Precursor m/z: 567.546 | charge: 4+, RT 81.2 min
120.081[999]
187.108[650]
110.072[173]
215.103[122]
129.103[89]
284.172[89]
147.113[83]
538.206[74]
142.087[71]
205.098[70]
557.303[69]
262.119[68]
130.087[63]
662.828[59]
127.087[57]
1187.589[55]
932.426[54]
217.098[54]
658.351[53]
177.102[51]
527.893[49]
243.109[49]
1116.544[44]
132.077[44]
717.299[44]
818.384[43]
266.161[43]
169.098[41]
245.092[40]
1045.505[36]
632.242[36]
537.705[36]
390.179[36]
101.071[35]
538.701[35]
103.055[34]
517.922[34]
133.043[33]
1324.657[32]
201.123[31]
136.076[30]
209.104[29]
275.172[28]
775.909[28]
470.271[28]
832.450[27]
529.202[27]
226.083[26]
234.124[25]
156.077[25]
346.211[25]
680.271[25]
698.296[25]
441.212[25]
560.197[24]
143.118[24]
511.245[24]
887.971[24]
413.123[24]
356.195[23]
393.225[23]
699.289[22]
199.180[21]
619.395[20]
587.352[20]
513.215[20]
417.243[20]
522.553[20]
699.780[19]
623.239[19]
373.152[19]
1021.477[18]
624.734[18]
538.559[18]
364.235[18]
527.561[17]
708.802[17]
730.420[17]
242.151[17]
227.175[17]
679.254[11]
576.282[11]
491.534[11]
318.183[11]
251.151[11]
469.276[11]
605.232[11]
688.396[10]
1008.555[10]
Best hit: DVFNQLLIHAALNC[+57.0215]TSSVHK
Est. probability: 99%
Mods: carbamidomethylation on C14; Molecular formula: C99H159N29O30S; Theoretical neutral mass: 2266.1528 Da; Matched intensity: 68%; Backbone bonds with an ion: 14 of 19; Protein: Tetratricopeptide repeat protein 38 (TTC38, Q5R3I4); Residues: 416-435; Organism: Homo sapiens; Precursor neutral mass: 2266.155 Da; Order taken from the database: D1-V2, F3-Q5, S17-V18
Ion assignments:
mz,ion
147.113,y1+
284.172,y2+
470.271,y4+
557.303,y5+
658.351,y6+
818.384,y7+
932.426,y8+
1045.505,y9+
1116.544,y10+
1187.589,y11+
662.828,y12++
775.909,y14++
832.450,y15++
215.103,b2+
129.103,y1-H2O+
130.087,y1-NH3+
266.161,y2-H2O+
887.971,y16-NH3++
187.108,a2+
199.180,int(LL-CO)
209.104,int(HA)
227.175,int(LL)
234.124,int(FN-CO)
242.151,int(QL)
243.109,int(NQ)
251.151,int(IH)
262.119,int(FN)
356.195,int(NQL)
364.235,int(LIH)
390.179,int(FNQ)
393.225,int(IHAA)
469.276,int(NQLL)
101.071,Q immonium
110.072,H immonium
120.081,F immonium
133.043,C(cam) immonium

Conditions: The sample was prepared from Homo sapiens. Sample conditions: material: liver tissue; method: LC-MS/MS, Q Exactive HF. The proteins had been digested by trypsin. Method used for fragmentation: HCD.